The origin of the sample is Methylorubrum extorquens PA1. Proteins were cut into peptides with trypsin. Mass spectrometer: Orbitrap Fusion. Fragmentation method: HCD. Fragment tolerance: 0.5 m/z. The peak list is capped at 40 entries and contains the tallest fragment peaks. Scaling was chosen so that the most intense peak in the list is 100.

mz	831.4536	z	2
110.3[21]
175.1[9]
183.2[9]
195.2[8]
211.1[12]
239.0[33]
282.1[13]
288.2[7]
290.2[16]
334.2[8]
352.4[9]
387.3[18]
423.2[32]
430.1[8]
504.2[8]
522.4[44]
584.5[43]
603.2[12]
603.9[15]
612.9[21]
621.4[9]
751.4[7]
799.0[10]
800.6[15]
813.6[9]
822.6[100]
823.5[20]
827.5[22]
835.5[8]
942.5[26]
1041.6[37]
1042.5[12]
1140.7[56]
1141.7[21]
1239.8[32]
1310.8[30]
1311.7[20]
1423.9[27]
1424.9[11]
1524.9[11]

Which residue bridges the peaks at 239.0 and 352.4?
The spacing comes out at 113.4. That corresponds to leucine or isoleucine (L/I), residue mass 113.1.

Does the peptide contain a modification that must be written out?
No modifications to list.

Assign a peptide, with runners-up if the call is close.
HTLAVVVDNEPGALAR
Certainty: very high

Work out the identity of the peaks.
y1 at 175.1, a2 at 211.1, b2 at 239.0, b3-H2O at 334.2, b3 at 352.4, b4 at 423.2, b5 at 522.4, y6 at 584.5, b6 at 621.4, precursor-H2O^2 at 822.6, y8 at 827.5, b8 at 835.5, y9 at 942.5, y10 at 1041.6, y10+i at 1042.5, y11 at 1140.7, y11+i at 1141.7, y12 at 1239.8, y13 at 1310.8, y13+i at 1311.7, y14 at 1423.9, y14+i at 1424.9, y15 at 1524.9

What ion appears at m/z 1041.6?
At m/z 1041.6: y10, corresponding to the last 10 residues (VDNEPGALAR), charge 1+.

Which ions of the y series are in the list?
y1, y6, y8, y9, y10, y11, y12, y13, y14 and y15.

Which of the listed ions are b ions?
b2, b3, b4, b5, b6 and b8.